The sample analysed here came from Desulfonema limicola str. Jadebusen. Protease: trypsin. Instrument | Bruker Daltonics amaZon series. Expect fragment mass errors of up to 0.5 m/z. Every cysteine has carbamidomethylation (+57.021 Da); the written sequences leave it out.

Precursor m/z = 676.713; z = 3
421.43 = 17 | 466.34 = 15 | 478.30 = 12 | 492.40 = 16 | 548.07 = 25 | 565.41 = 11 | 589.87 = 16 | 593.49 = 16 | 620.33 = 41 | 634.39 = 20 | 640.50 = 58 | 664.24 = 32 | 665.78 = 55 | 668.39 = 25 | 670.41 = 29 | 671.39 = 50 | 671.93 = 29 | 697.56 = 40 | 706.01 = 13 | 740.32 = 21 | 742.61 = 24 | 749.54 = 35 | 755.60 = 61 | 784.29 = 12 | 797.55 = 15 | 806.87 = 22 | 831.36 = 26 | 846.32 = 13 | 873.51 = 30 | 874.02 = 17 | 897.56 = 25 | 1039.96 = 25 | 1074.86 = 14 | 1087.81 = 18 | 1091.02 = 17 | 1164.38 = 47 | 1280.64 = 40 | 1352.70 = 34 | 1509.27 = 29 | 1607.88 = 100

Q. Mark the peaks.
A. 1607.88 (y15) | 640.50 (y12^2) | 620.33 (y17^3) | 749.54 (b7) | 668.39 (y6-17) | 742.61 (y7) | 806.87 (b15^2) | 634.39 (b6) | 421.43 (b4 or y8^2) | 492.40 (a5) | 1074.86 (b10) | 478.30 (y9^2)

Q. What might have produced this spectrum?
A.
  GIIHVNDPVEIVGIRPTAK (prob. 0.99)